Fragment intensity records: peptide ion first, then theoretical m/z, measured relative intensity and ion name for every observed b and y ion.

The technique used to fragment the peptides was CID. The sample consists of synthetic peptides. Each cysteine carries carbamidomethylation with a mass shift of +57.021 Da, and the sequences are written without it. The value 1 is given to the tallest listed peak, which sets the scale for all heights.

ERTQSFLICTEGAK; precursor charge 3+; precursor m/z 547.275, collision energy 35
1. peak 665.292 1.000 y6
2. peak 488.267 0.751 b8^2
3. peak 778.376 0.728 y7
4. peak 431.725 0.630 b7^2
5. peak 389.692 0.464 y7^2
6. peak 862.442 0.367 b7
7. peak 505.262 0.352 y5
8. peak 747.356 0.280 b13^2
9. peak 568.282 0.254 b9^2
10. peak 749.358 0.216 b6
11. peak 683.327 0.205 b11^2
12. peak 891.460 0.205 y8
13. peak 446.234 0.198 y8^2
14. peak 333.150 0.193 y6^2
15. peak 515.257 0.176 b4
16. peak 375.182 0.167 b6^2
17. peak 404.214 0.102 y4
18. peak 711.838 0.095 b12^2
19. peak 275.171 0.093 y3
20. peak 618.806 0.084 b10^2
21. peak 975.526 0.076 b8
22. peak 563.284 0.075 y10^2
23. peak 602.289 0.063 b5
24. peak 677.837 0.034 y12^2
25. peak 755.888 0.034 y13^2
26. peak 387.199 0.033 b3
27. peak 258.132 0.029 b4^2
28. peak 218.150 0.024 y2
29. peak 301.648 0.020 b5^2
30. peak 286.151 0.015 b2
31. peak 1038.529 0.011 y9
32. peak 253.134 0.010 y5^2
33. peak 1135.556 0.002 b9
34. peak 1236.604 0.001 b10

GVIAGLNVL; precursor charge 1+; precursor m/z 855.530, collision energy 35
1. peak 724.435 1.000 b8
2. peak 625.367 0.214 b7
3. peak 511.324 0.139 b6
4. peak 586.356 0.138 y6
5. peak 699.440 0.098 y7
6. peak 398.240 0.059 b5
7. peak 515.319 0.030 y5
8. peak 458.297 0.015 y4
9. peak 341.218 0.014 b4
10. peak 345.213 0.010 y3
11. peak 798.508 0.007 y8
12. peak 270.181 0.006 b3

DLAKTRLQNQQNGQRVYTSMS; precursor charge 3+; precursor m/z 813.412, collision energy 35
1. peak 1007.532 1.000 b17^2
2. peak 1101.572 0.918 b19^2
3. peak 705.876 0.878 b12^2
4. peak 1005.992 0.697 y17^2
5. peak 1105.558 0.482 y19^2
6. peak 1058.056 0.428 b18^2
7. peak 798.416 0.386 b14^2
8. peak 798.483 0.386 b7
9. peak 699.825 0.365 y12^2
10. peak 926.542 0.327 b8
11. peak 1167.093 0.282 b20^2
12. peak 926.001 0.268 b16^2
13. peak 1070.040 0.263 y18^2
14. peak 955.469 0.233 y16^2
15. peak 820.876 0.214 y14^2
16. peak 685.399 0.199 b6
17. peak 1028.483 0.188 y9
18. peak 1040.585 0.185 b9
19. peak 687.302 0.183 y6
20. peak 648.855 0.182 b11^2
21. peak 876.467 0.170 b15^2
22. peak 1168.643 0.155 b10
23. peak 529.298 0.147 b5
24. peak 1142.526 0.146 y10
25. peak 877.418 0.133 y15^2
26. peak 571.767 0.121 y10^2
27. peak 843.403 0.120 y7
28. peak 971.461 0.102 y8
29. peak 588.233 0.099 y5
30. peak 300.155 0.085 b3
31. peak 1270.584 0.055 y11
32. peak 425.170 0.050 y4
33. peak 486.234 0.050 y8^2
34. peak 343.203 0.041 b6^2
35. peak 1296.702 0.040 b11
36. peak 422.205 0.038 y7^2
37. peak 428.250 0.033 b4
38. peak 324.122 0.028 y3
39. peak 1512.686 0.028 y13
40. peak 237.090 0.024 y2
41. peak 1398.643 0.023 y12
42. peak 229.118 0.011 b2
43. peak 1410.745 0.010 b12
44. peak 1753.829 0.003 y15
45. peak 265.153 0.002 b5^2

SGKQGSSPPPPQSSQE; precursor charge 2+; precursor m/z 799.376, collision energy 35
1. peak 966.453 1.000 y9
2. peak 632.300 0.385 b7
3. peak 772.347 0.248 y7
4. peak 869.400 0.213 y8
5. peak 725.850 0.171 b15^2
6. peak 1053.485 0.113 y10
7. peak 675.294 0.095 y6
8. peak 727.350 0.093 y14^2
9. peak 729.353 0.081 b8
10. peak 1148.569 0.077 b12
11. peak 826.405 0.072 b9
12. peak 545.268 0.065 b6
13. peak 923.458 0.057 b10
14. peak 1197.538 0.055 y12
15. peak 1325.597 0.052 y13
16. peak 1235.601 0.050 b13
17. peak 1322.634 0.047 b14
18. peak 401.214 0.041 b4
19. peak 450.183 0.020 y4
20. peak 1140.517 0.018 y11
21. peak 276.119 0.015 y2
22. peak 363.151 0.013 y3
23. peak 458.236 0.013 b5
24. peak 273.156 0.012 b3
25. peak 578.242 0.011 y5
26. peak 661.820 0.010 b14^2
27. peak 1020.511 0.008 b11
28. peak 618.304 0.006 b13^2
29. peak 574.788 0.004 b12^2
30. peak 365.180 0.002 b8^2
31. peak 1453.692 0.001 y14
32. peak 1450.692 0.001 b15

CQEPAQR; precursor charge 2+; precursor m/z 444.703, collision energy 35
1. peak 471.267 1.000 y4
2. peak 600.310 0.636 y5
3. peak 418.139 0.481 b3
4. peak 289.096 0.331 b2
5. peak 364.688 0.060 y6^2
6. peak 175.119 0.059 y1
7. peak 714.288 0.042 b6
8. peak 303.178 0.036 y2
9. peak 236.137 0.036 y4^2
10. peak 374.215 0.027 y3
11. peak 586.229 0.014 b5
12. peak 515.192 0.012 b4
13. peak 728.369 0.007 y6

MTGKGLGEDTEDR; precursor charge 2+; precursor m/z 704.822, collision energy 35
1. peak 991.433 1.000 y9
2. peak 821.327 0.665 y7
3. peak 588.778 0.510 y11^2
4. peak 520.236 0.295 y4
5. peak 934.411 0.230 y8
6. peak 639.302 0.222 y12^2
7. peak 889.408 0.197 b9
8. peak 588.317 0.177 b6
9. peak 560.253 0.169 b11^2
10. peak 560.267 0.169 y10^2
11. peak 1234.526 0.163 b12
12. peak 635.263 0.161 y5
13. peak 290.117 0.097 b3
14. peak 290.146 0.097 y2
15. peak 1176.549 0.090 y11
16. peak 1119.499 0.080 b11
17. peak 1119.528 0.080 y10
18. peak 764.306 0.070 y6
19. peak 475.233 0.060 b5
20. peak 418.212 0.060 b4
21. peak 774.381 0.056 b8
22. peak 419.188 0.049 y3
23. peak 645.339 0.044 b7
24. peak 1277.597 0.022 y12
25. peak 496.220 0.018 y9^2
26. peak 233.095 0.016 b2
27. peak 382.656 0.012 y6^2
28. peak 495.732 0.010 b10^2
29. peak 445.208 0.007 b9^2

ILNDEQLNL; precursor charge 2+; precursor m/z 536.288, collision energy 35
1. peak 456.245 1.000 b4
2. peak 940.473 0.744 b8
3. peak 826.430 0.615 b7
4. peak 359.229 0.470 y3
5. peak 713.346 0.434 b6
6. peak 487.287 0.336 y4
7. peak 585.288 0.325 b5
8. peak 246.145 0.252 y2
9. peak 227.175 0.126 b2
10. peak 958.484 0.106 y8
11. peak 616.330 0.106 y5
12. peak 341.218 0.103 b3
13. peak 731.357 0.074 y6
14. peak 845.400 0.061 y7

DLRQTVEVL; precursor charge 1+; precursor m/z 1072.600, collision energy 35
1. peak 957.573 1.000 y8
2. peak 842.437 0.188 b7
3. peak 941.505 0.103 b8
4. peak 844.489 0.074 y7
5. peak 385.219 0.018 b3
6. peak 713.394 0.013 b6
7. peak 614.326 0.010 b5
8. peak 513.278 0.006 b4
9. peak 688.388 0.002 y6
10. peak 560.329 0.001 y5
11. peak 360.213 0.001 y3
12. peak 459.281 0.001 y4

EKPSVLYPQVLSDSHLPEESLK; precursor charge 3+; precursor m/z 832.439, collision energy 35
1. peak 1119.586 1.000 y20^2
2. peak 978.010 0.278 y17^2
3. peak 921.468 0.202 y16^2
4. peak 702.367 0.132 y6
5. peak 815.451 0.113 y7
6. peak 839.936 0.109 y15^2
7. peak 1071.060 0.061 y19^2
8. peak 1027.544 0.054 y18^2
9. peak 897.475 0.044 b16^2
10. peak 520.275 0.041 y9^2
11. peak 654.382 0.037 b6
12. peak 817.445 0.035 b7
13. peak 791.410 0.028 y14^2
14. peak 476.271 0.027 y4
15. peak 476.759 0.027 y8^2
16. peak 671.374 0.025 b12^2
17. peak 1039.542 0.020 y9
18. peak 1175.102 0.020 b21^2
19. peak 727.380 0.020 y13^2
20. peak 541.298 0.020 b5
21. peak 840.933 0.019 b15^2
22. peak 772.404 0.019 b14^2
23. peak 677.846 0.018 y12^2
24. peak 1678.865 0.017 y15
25. peak 347.229 0.017 y3
26. peak 1010.523 0.016 b18^2
27. peak 1118.560 0.016 b20^2
28. peak 1241.601 0.016 y11
29. peak 1354.685 0.015 y12
30. peak 1154.569 0.015 y10
31. peak 442.230 0.012 b4
32. peak 355.198 0.012 b3
33. peak 621.304 0.011 y11^2
34. peak 258.145 0.011 b2
35. peak 952.510 0.010 y8
36. peak 571.316 0.010 b10^2
37. peak 1042.557 0.009 b9
38. peak 409.226 0.009 b7^2
39. peak 605.314 0.008 y5
40. peak 1456.768 0.006 b13
41. peak 1254.709 0.006 b11
42. peak 1341.741 0.006 b12
43. peak 1141.625 0.005 b10
44. peak 1453.753 0.005 y13
45. peak 914.498 0.005 b8
46. peak 1680.859 0.005 b15
47. peak 303.161 0.004 y5^2
48. peak 408.229 0.004 y7^2
49. peak 260.197 0.004 y2
50. peak 627.858 0.003 b11^2
51. peak 271.153 0.003 b5^2
52. peak 1841.928 0.002 y16
53. peak 1581.812 0.002 y14
54. peak 1543.800 0.001 b14

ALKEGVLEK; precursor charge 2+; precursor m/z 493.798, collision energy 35
1. peak 401.737 1.000 y7^2
2. peak 674.372 0.660 y6
3. peak 802.467 0.477 y7
4. peak 545.329 0.296 y5
5. peak 458.279 0.228 y8^2
6. peak 442.266 0.120 b4
7. peak 840.483 0.118 b8
8. peak 711.440 0.072 b7
9. peak 389.239 0.068 y3
10. peak 598.356 0.051 b6
11. peak 185.128 0.046 b2
12. peak 276.155 0.037 y2
13. peak 313.223 0.035 b3
14. peak 147.113 0.024 y1
15. peak 488.308 0.016 y4
16. peak 915.551 0.007 y8
17. peak 499.287 0.003 b5
18. peak 420.745 0.002 b8^2
19. peak 299.682 0.001 b6^2
20. peak 337.690 0.001 y6^2
21. peak 356.224 0.001 b7^2